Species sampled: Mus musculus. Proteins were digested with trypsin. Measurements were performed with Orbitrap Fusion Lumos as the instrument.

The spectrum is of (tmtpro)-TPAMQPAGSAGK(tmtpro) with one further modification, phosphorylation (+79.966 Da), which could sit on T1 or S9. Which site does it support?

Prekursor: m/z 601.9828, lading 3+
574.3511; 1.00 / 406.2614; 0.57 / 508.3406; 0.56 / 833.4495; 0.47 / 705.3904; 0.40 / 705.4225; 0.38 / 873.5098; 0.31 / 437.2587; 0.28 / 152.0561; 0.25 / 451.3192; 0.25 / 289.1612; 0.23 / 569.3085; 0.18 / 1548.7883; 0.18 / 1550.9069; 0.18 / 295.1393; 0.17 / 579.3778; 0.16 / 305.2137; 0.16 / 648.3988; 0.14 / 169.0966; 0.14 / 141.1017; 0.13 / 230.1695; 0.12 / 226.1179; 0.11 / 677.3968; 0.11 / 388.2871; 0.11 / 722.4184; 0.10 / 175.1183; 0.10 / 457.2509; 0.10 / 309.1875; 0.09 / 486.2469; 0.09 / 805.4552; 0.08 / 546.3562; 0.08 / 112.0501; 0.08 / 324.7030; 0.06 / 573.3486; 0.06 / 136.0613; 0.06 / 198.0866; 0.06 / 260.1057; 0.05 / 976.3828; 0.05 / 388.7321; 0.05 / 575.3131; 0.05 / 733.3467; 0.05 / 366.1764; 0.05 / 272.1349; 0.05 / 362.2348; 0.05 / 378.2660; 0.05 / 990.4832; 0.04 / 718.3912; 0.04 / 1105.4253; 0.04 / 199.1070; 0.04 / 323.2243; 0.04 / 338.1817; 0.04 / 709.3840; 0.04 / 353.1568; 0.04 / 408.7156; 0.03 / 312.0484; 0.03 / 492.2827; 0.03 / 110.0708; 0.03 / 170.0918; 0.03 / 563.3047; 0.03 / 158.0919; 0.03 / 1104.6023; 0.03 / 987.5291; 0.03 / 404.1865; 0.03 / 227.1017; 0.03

The modification is on S9: (tmtpro)-TPAMQPAGS(ph)AGK(tmtpro). b1 at 406.2614, b3 at 574.3511 and b5 at 833.4495 can be explained by S9 but not by T1.

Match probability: 0.99
Annotation: int. PA-CO (141.1017); int. PA (169.0966); int. QP (226.1179); int. MQ (260.1057); intact tag (305.2137); y4-H3PO4^2 (324.7030); a1 (378.2660); y6-H3PO4^2 (388.7321); b1 (406.2614); y7-H3PO4^2 (437.2587); y1 (451.3192); y7^2 (486.2469); y2 (508.3406); a3 (546.3562); b3 (574.3511); y3 (579.3778); y4-H3PO4 (648.3988); a4 (677.3968); b4 (705.3904); y5-H3PO4 (705.4225); a5 (805.4552); b5 (833.4495); y7-H3PO4 (873.5098)